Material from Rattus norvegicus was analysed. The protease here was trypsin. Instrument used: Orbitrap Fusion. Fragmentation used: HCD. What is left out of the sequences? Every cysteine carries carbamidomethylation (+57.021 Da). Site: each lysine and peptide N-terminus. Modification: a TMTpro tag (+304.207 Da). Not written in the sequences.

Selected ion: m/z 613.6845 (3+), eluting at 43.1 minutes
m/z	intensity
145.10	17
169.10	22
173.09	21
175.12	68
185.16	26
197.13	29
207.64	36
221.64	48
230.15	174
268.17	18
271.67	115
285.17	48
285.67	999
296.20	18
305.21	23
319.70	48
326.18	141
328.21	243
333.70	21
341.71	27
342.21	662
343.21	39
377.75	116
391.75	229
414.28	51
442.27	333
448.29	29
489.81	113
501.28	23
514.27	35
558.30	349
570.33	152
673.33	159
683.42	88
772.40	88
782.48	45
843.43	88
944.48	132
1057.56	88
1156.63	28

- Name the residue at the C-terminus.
  R, arginine.

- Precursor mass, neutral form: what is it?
  With 1.00728 as the proton mass, (m/z − 1.00728) × 3 = 1838.032 Da.

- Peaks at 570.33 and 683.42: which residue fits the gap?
  The match is leucine or isoleucine (L/I): gap 113.09, residue mass 113.08.

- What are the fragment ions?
  y1 +R (175.12), y3 +PA (343.21), y5 +GT (501.28), y6 +G (558.30), y7 +D (673.33), y8 +V (772.40), y9 +A (843.43), y10 +T (944.48), y11 +L (1057.56), y12 +V (1156.63), b1 +H (442.27), b1^2+ (221.64), b2 +Q (570.33), b2^2+ (285.67), b3 +L (683.42), b3^2+ (342.21), b4 +V (782.48), b4^2+ (391.75), b5^2+ +L (448.29), y3-NH3 (326.18), b3-NH3^2+ (333.70), b6-H2O^2+ (489.81), a1 (414.28), internal-TA-CO (145.10), internal-PA (169.10), internal-TA (173.09), whole tag (305.21)

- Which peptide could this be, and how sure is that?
  HQLVLTAVDGGTPAR - almost certain, 99%

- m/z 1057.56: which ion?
  That peak, m/z 1057.56, is y11: the last 11 residues (LTAVDGGTPAR), charge 1+.

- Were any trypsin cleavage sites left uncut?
  No site was missed.